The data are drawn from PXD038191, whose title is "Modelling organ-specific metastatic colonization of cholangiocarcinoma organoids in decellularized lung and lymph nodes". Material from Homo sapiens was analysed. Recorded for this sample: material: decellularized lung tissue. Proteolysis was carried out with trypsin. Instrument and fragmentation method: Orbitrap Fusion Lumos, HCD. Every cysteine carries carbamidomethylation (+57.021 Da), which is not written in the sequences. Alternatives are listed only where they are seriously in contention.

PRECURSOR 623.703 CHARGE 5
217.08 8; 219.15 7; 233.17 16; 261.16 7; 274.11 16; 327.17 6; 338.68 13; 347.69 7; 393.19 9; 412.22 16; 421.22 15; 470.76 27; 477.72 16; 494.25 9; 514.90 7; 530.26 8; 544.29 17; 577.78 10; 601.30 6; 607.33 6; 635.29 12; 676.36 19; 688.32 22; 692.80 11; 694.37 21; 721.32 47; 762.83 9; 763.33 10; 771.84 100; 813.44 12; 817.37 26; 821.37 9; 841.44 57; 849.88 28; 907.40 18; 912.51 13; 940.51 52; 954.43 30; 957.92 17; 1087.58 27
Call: RHAELSFVFLTDGVTGN(+0.98)DSLHESAHSMR, firm
Share of listed intensity explained: 97%
Backbone bonds with an ion: 20 of 27
Species: Homo sapiens
Neutral mass: 3113.479 Da
Order taken from the database: R1-E4, S19-L20, S23-A24, S26-R28
Marked peaks: 393.19 is y3, 530.26 is y4, 688.32 is y6, 817.37 is y7, 954.43 is y8, 477.72 is y8++, 577.78 is y10++, 635.29 is y11++, 692.80 is y12++, 721.32 is y13++, 771.84 is y14++, 514.90 is y14+++, 821.37 is y15++, 849.88 is y16++, 907.40 is y17++, 957.92 is y18++, 494.25 is b4, 607.33 is b5, 694.37 is b6, 347.69 is b6++, 841.44 is b7, 421.22 is b7++, 940.51 is b8, 470.76 is b8++, 1087.58 is b9, 544.29 is b9++, 762.83 is y14-H2O++, 676.36 is b6-H2O, 338.68 is b6-H2O++, 412.22 is b7-H2O++, 813.44 is a7, 912.51 is a8, 217.08 is int(TD), 233.17 is int(FL-CO), 261.16 is int(FL), 274.11 is int(TDG), 763.33 is y14-H2O++ M+1